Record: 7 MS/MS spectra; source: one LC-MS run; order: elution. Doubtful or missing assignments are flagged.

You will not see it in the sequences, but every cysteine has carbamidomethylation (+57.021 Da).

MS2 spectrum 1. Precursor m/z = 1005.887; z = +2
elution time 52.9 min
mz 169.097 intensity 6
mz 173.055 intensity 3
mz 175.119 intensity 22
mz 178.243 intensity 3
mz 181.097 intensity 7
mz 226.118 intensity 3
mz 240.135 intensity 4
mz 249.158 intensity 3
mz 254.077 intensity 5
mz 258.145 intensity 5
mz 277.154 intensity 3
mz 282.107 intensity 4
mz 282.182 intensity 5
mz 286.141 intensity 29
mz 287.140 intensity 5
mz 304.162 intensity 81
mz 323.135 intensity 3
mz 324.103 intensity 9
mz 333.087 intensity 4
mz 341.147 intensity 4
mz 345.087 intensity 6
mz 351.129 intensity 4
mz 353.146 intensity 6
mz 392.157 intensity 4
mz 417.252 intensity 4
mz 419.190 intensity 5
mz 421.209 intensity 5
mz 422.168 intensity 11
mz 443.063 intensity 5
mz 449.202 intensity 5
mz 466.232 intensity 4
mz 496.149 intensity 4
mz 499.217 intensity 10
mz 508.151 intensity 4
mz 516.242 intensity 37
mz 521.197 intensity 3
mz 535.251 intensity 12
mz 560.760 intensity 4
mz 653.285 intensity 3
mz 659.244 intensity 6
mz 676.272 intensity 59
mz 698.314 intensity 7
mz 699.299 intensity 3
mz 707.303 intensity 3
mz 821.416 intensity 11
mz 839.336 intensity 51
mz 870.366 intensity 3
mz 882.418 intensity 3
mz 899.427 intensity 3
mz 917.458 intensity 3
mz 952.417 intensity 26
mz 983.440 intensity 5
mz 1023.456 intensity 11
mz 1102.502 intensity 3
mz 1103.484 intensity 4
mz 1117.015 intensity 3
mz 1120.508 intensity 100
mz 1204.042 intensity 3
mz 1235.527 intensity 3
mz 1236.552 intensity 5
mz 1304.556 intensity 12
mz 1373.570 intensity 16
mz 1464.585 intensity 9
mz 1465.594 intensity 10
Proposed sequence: GDIYCS[+79.9663]DPALYCPDER (99%)
Modified residues: phosphorylation on S6; Backbone bonds with an ion: 13 of 15; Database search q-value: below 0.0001
Identified fragments:
* 169.097 = internal PA
* 173.055 = b2
* 175.119 = y1
* 249.158 = internal IY-28
* 258.145 = a3
* 277.154 = internal IY
* 282.182 = internal PAL
* 286.141 = b3
* 304.162 = y2
* 324.103 = internal YC
* 419.190 = y3
* 421.209 = a4
* 443.063 = internal CS[+79.9663]D
* 449.202 = b4
* 499.217 = y4-17
* 516.242 = y4
* 560.760 = y9(2+)
* 659.244 = y5-17
* 676.272 = y5
* 839.336 = y6
* 952.417 = y7
* 1023.456 = y8
* 1102.502 = y9-18
* 1103.484 = y9-17
* 1120.508 = y9
* 1235.527 = y10
* 1304.556 = y11-98
* 1464.585 = y12-98
* 1465.594 = y12-98 iso1

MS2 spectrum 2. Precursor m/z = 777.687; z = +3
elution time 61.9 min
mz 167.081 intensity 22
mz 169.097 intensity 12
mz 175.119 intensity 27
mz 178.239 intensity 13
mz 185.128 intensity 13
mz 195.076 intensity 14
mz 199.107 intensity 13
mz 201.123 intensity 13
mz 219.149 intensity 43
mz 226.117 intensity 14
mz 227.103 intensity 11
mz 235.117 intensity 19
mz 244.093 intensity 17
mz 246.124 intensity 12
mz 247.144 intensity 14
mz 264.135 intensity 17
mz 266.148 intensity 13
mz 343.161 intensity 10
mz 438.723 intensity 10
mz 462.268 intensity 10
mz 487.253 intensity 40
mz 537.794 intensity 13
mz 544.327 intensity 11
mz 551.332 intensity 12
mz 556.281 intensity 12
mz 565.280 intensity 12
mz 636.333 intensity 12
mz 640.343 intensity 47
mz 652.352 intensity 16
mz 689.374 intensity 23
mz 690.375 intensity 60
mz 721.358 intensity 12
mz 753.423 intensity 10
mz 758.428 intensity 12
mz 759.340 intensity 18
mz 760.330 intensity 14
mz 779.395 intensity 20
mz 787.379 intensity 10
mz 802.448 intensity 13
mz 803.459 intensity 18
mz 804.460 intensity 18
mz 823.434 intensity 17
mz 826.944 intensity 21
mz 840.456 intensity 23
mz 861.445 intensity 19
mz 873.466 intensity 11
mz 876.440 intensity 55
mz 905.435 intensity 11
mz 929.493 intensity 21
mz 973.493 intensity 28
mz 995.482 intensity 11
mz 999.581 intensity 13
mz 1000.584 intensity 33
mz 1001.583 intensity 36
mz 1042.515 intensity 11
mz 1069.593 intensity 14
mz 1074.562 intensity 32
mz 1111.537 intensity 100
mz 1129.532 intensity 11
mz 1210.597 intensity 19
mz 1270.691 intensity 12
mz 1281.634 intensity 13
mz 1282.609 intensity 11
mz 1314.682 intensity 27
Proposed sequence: VFSGGEDLEAVSS[+79.9663]PPTSESLSR (65%); else VFSGGEDLEAVS[+79.9663]SPPTSESLSR (20%)
Identified fragments (best match):
* 175.119 = y1
* 219.149 = a2
* 244.093 = internal GGE
* 247.144 = b2
* 438.723 = y8(2+)
* 462.268 = y4
* 487.253 = y9(2+)
* 565.280 = y11-98(2+)
* 779.395 = y7
* 876.440 = y8
* 973.493 = y9
* 1042.515 = y10-98
* 1129.532 = y11-98

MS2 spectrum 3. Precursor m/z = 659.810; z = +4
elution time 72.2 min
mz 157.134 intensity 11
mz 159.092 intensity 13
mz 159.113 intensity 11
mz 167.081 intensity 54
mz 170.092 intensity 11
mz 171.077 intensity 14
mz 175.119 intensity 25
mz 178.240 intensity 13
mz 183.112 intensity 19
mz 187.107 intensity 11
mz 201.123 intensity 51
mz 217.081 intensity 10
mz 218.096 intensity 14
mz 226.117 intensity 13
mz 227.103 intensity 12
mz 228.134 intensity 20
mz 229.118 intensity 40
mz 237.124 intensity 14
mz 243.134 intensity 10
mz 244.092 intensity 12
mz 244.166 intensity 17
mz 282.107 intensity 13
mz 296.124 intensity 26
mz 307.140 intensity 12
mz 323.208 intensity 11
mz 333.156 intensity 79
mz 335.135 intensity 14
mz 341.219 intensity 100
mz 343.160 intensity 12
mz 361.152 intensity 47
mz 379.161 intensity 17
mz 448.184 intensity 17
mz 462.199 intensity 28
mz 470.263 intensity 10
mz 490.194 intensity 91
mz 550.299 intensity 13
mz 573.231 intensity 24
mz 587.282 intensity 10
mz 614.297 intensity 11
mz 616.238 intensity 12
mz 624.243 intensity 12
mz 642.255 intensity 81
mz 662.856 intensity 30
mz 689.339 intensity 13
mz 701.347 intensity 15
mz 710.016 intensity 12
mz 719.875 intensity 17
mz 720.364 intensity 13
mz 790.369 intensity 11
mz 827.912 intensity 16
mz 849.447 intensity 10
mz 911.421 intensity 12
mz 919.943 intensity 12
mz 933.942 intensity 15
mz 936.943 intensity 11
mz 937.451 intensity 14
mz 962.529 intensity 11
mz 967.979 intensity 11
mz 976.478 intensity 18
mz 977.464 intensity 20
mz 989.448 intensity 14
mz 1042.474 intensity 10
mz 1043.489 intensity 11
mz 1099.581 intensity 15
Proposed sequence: LDLNMLS[+79.9663]DSENPQHLELHEPPK (90%); else LDLNMLSDS[+79.9663]ENPQHLELHEPPK (5%)
Modified residues: phosphorylation on S7; Backbone bonds with an ion: 11 of 21; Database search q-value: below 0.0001
Identified fragments (best match):
* 201.123 = a2
* 229.118 = b2
* 244.166 = y2
* 323.208 = y3-18
* 341.219 = y3
* 343.160 = internal DLN
* 470.263 = y4
* 550.299 = y9(2+)
* 587.282 = b5
* 662.856 = y11(2+)
* 719.875 = y12(2+)
* 827.912 = y14(2+)
* 849.447 = y7
* 919.943 = y16-98(2+)
* 962.529 = y8
* 976.478 = y17-98(2+)
* 1099.581 = y9

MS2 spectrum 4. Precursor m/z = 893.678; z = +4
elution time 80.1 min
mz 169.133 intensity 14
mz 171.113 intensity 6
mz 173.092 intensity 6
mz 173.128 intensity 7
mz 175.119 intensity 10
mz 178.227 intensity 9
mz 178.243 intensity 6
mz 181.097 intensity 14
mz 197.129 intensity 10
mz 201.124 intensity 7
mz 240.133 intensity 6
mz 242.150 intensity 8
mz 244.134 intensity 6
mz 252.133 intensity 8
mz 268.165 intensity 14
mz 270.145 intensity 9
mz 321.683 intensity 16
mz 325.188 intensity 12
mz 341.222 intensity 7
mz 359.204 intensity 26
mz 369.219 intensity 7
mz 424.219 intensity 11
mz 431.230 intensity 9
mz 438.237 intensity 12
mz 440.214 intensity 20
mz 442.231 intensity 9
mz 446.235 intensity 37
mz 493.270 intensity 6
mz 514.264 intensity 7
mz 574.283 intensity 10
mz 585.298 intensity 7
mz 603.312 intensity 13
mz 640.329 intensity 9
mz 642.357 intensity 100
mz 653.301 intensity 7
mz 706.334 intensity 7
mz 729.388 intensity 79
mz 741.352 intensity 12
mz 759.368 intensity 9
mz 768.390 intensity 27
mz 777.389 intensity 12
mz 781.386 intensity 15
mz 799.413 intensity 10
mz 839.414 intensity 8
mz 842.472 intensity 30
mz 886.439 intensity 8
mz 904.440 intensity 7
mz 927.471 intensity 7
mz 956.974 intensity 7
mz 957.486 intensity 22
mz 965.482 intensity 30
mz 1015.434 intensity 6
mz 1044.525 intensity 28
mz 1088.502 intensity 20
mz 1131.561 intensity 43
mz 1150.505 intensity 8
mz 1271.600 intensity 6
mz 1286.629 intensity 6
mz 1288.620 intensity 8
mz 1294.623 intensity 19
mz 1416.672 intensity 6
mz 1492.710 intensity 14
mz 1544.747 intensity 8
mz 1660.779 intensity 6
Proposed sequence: SSPGLYTAPVQDSLQPTAVS[+79.9663]PTYSSDISPVSPSR (95%)
Modified residues: phosphorylation on S20; Backbone bonds with an ion: 16 of 33; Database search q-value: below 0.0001
Identified fragments:
* 169.133 = internal PV-28
* 171.113 = internal GL
* 173.092 = internal TA
* 173.128 = internal SL-28
* 175.119 = y1
* 197.129 = internal PV
* 201.124 = internal SL
* 242.150 = internal LQ
* 252.133 = internal TAP-18
* 268.165 = internal PGL
* 270.145 = internal TAP
* 321.683 = y6(2+)
* 325.188 = internal PVQ
* 359.204 = y3
* 424.219 = b5-18
* 431.230 = internal PGLY
* 440.214 = internal PVQD
* 442.231 = b5
* 446.235 = y4
* 514.264 = y10-17(2+)
* 603.312 = internal PGLYTA
* 640.329 = internal PVQDSL
* 642.357 = y6
* 706.334 = b7
* 729.388 = y7
* 759.368 = b8-18
* 777.389 = b8
* 781.386 = y15-98(2+)
* 842.472 = y8
* 957.486 = y9
* 965.482 = y19-98(2+)
* 1044.525 = y10
* 1131.561 = y11
* 1294.623 = y12
* 1416.672 = b14
* 1492.710 = y14
* 1544.747 = b15

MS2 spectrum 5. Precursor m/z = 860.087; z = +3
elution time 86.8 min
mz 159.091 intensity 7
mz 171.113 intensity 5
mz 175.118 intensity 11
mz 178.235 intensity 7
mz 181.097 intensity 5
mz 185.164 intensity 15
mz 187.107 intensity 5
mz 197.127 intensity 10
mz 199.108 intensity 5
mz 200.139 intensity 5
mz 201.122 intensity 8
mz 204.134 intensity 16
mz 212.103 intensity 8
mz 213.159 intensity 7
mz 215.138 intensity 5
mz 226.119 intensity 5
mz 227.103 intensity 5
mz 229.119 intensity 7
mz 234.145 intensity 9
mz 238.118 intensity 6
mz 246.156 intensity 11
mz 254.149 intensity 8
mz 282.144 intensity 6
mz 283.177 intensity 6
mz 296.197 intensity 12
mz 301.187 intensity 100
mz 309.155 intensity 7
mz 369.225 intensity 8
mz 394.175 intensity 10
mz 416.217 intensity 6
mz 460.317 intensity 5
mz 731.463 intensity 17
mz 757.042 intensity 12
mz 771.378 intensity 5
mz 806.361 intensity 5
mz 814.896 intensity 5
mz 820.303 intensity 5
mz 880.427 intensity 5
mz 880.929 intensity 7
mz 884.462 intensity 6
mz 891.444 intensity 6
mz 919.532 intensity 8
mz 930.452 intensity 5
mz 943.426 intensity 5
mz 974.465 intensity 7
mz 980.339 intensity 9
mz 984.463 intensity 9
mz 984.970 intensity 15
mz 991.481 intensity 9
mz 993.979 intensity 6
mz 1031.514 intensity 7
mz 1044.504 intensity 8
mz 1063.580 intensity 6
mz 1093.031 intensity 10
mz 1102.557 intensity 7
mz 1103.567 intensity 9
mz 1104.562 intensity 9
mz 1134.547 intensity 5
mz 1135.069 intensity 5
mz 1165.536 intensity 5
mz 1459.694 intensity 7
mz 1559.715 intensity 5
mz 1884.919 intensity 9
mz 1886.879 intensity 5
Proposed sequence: VLT[+79.9663]PTQVMNRPSSISWDGLDPGK (90%)
Modified residues: phosphorylation on T3; Backbone bonds with an ion: 10 of 22; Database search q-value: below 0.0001
Identified fragments:
* 159.091 = Imm-W
* 171.113 = internal GL
* 181.097 = internal PT-18
* 185.164 = a2
* 187.107 = y2-17
* 199.108 = internal PT
* 201.122 = internal SI
* 204.134 = y2
* 213.159 = b2
* 229.119 = internal LD
* 283.177 = y3-18
* 296.197 = b3-98
* 301.187 = y3
* 394.175 = b3
* 416.217 = y4
* 814.896 = y15(2+)
* 880.427 = y16(2+)
* 880.929 = y16(2+) iso1
* 930.452 = b16-18(2+)
* 974.465 = y9
* 984.970 = y18-18(2+)
* 993.979 = y18(2+)
* 1044.504 = y19(2+)
* 1093.031 = y20(2+)
* 1134.547 = y21-98(2+)

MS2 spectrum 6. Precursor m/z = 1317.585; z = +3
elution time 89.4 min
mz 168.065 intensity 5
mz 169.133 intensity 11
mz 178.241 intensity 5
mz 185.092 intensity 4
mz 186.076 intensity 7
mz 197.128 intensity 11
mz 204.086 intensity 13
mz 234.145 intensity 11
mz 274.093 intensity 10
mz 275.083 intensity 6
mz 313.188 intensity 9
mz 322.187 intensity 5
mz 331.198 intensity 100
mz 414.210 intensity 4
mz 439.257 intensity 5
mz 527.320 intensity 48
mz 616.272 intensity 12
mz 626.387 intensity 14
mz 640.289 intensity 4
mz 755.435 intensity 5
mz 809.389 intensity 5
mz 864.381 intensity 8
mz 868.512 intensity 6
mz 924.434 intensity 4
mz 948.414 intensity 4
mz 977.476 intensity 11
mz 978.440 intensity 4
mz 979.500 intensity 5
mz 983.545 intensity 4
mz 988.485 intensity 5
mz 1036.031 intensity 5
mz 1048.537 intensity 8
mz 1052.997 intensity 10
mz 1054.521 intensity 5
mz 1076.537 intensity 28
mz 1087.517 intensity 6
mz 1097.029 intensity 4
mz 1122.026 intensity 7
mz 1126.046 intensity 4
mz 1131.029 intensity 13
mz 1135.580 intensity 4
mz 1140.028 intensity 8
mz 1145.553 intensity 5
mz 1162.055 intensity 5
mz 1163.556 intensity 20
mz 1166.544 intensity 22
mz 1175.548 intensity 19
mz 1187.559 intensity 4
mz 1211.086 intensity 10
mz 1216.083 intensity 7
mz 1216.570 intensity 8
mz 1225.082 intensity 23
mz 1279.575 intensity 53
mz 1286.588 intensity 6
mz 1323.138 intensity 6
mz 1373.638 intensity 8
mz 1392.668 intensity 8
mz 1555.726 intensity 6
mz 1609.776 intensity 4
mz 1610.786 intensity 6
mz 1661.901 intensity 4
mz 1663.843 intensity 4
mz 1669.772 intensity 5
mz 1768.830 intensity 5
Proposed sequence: NCPS[+79.9663]PMQTGAATDDSKTNLIVNYLPQNMTQEEFR (40%); else NCPSPMQTGAATDDS[+79.9663]KTNLIVNYLPQNMTQEEFR (5%); else NCPSPMQT[+79.9663]GAATDDSKTNLIVNYLPQNMTQEEFR (5%); else something unlisted (50%)
Identified fragments (best match):
* 275.083 = b2
* 322.187 = y2
* 640.289 = y10(2+)
* 809.389 = y6
* 1097.029 = y18-17(2+)
* 1279.575 = y10
* 1392.668 = y11
* 1555.726 = y12
* 1669.772 = y13
* 1768.830 = y14

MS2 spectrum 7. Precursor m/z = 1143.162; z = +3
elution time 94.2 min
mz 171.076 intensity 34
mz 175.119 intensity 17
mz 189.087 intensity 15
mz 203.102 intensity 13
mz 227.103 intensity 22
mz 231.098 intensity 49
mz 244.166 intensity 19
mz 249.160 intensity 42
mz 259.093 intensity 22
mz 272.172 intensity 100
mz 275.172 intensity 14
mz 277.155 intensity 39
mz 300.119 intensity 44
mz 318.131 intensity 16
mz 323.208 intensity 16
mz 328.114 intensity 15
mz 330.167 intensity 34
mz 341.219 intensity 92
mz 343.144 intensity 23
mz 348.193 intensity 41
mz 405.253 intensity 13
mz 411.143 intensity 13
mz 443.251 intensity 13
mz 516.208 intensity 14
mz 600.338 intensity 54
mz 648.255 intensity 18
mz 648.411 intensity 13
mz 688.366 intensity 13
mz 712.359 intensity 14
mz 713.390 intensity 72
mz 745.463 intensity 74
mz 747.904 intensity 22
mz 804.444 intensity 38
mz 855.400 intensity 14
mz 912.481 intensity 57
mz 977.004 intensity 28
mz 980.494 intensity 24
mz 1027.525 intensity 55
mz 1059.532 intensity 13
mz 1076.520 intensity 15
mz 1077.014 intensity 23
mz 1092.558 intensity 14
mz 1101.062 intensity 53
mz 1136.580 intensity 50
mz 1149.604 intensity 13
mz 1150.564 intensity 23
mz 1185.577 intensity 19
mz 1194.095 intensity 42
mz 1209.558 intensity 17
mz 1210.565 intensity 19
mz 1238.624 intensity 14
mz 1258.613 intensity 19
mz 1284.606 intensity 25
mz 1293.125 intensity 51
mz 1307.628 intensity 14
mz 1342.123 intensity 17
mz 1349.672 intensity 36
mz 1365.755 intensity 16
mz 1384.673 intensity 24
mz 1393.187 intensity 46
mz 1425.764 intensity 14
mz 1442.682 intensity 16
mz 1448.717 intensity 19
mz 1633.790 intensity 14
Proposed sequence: STEESLS[+79.9663]EDAFTESELS[+79.9663]PIREELLSSEPR (60%); else STEES[+79.9663]LSEDAFTESELS[+79.9663]PIREELLSSEPR (35%)
Identified fragments (best match):
* 171.076 = b2-18
* 175.119 = y1
* 189.087 = b2
* 203.102 = internal TE-28
* 227.103 = internal EP
* 231.098 = internal TE
* 259.093 = internal EE
* 272.172 = y2
* 300.119 = b3-18
* 318.131 = b3
* 330.167 = internal ESL
* 443.251 = internal ELLS
* 688.366 = y6
* 713.390 = y12(2+)
* 747.904 = y13-98(2+)
* 804.444 = y14-98(2+)
* 912.481 = y8-18
* 977.004 = y17-98(2+)
* 1027.525 = y18-98(2+)
* 1059.532 = y9
* 1076.520 = y18(2+)
* 1077.014 = y18(2+) iso1
* 1101.062 = y19-98(2+)
* 1136.580 = y20-98(2+)
* 1185.577 = y20(2+)
* 1194.095 = y21-98(2+)
* 1258.613 = y22-98(2+)
* 1342.123 = y23-98(2+)
* 1425.764 = y12

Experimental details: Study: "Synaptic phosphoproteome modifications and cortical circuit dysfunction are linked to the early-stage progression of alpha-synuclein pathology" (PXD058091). The analysed material came from Mus musculus. Sample conditions: strain: C57; material: sensorimotor cortex homogenate; treatment: alpha-synuclein preformed fibrils; time: 3 months post-injection; extract: phosphopeptide enrichment (PolyMAC). Digest: trypsin. How were the spectra acquired? On Orbitrap Fusion Lumos, using HCD.